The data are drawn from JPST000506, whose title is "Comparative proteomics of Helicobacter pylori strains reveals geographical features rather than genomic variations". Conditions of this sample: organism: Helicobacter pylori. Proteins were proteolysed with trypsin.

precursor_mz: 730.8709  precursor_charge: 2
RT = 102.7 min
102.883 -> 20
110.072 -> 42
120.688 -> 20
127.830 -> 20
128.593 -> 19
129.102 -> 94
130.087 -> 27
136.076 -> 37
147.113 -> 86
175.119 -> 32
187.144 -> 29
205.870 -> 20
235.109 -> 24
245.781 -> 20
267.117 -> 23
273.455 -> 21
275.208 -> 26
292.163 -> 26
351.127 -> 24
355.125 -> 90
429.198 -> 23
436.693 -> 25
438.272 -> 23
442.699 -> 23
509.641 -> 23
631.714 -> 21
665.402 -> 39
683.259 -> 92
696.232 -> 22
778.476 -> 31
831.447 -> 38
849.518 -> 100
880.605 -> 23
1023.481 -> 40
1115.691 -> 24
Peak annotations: 147.113 is y(1)+ +K, 275.208 is y(2)+ +K, 438.272 is y(3)+ +Y, 665.402 is y(5)+ +NL, 778.476 is y(6)+ +L, 849.518 is y(7)+ +A, 355.125 is b(3)+ +[Gln->pyro-Glu]-QNE, 683.259 is b(6)+ +EQA, 1023.481 is b(9)+ +LNL, 129.102 is y(1)-H2O+, 130.087 is y(1)-NH3+, 292.163 is internal YK, 136.076 is immonium Y
Peptide matches: {"[Gln->pyro-Glu]-QNEEQALNLYKK": "very high, 99%"}
Molecular formula: C64H101N17O22 | Theoretical neutral mass: 1459.7307 Da | Share of listed intensity explained: 57% | Bond coverage: 7 of 11 | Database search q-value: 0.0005 | Source protein: Putative beta-lactamase HcpD (hcpD, Q9ZMS0)